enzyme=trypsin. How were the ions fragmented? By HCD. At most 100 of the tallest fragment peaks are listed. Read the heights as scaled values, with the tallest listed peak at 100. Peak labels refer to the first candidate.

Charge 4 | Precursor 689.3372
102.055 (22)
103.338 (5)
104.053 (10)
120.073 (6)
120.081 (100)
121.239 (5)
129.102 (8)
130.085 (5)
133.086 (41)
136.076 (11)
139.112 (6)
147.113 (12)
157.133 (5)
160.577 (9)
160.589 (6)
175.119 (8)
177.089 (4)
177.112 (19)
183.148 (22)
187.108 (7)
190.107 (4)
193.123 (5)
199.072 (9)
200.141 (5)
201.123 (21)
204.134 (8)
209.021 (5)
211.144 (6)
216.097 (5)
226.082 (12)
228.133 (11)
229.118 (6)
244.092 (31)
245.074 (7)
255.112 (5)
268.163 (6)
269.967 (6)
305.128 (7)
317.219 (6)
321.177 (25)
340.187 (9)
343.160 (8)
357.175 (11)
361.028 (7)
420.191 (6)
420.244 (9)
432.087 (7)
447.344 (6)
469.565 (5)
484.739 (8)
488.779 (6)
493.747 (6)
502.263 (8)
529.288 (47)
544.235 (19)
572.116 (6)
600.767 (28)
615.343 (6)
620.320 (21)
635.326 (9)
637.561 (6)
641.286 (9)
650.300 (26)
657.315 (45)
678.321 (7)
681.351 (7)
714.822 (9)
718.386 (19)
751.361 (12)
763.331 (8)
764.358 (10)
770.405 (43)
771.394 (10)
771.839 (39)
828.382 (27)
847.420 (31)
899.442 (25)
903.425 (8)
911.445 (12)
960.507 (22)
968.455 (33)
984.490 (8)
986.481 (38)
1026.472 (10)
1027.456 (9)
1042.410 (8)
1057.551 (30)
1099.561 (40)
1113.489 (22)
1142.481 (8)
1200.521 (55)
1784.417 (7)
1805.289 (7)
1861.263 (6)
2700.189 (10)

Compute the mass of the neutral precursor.
2753.320 Da, calculated as (m/z − 1.00728) × 4.

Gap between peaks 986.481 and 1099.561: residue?
The spacing comes out at 113.080. That corresponds to leucine or isoleucine (L/I), residue mass 113.084.

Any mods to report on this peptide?
No reportable modification.

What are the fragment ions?
  102.06 a1
  104.05 immonium M
  120.08 immonium F
  175.12 y1
  187.11 internal VS
  201.12 internal SL
  216.10 internal NE-CO
  226.08 internal NE-H2O
  228.13 internal IN
  229.12 internal EV
  244.09 internal NE
  343.16 internal NEV
  357.18 internal INE
  484.74 b8-H2O²⁺
  493.75 b8²⁺
  544.24 b4
  600.77 y10²⁺
  635.33 y5
  641.29 y11-H2O²⁺
  650.30 y11²⁺
  657.32 b5
  714.82 y12²⁺
  763.33 y13-NH3²⁺
  764.36 y6
  770.41 b6
  771.84 y13²⁺
  828.38 y14²⁺
  899.44 b7
  911.45 y7
  968.46 b8-H2O
  986.48 b8
  1026.47 y8
  1099.56 b9
  1113.49 y9
  1200.52 y10

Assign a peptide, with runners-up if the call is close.
EREELLESLINEVSSDFENSMKR (confidence 0.98)

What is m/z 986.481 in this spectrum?
m/z 986.481 is due to b8, that is, the first 8 residues (EREELLES), charge 1+.

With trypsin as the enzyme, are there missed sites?
The chain stayed uncut after R2 and K22, which makes 2.

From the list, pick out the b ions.
b4, b5, b6, b7, b8 and b9.

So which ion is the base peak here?
The m/z 120.081 peak is immonium F, meaning the immonium ion of phenylalanine.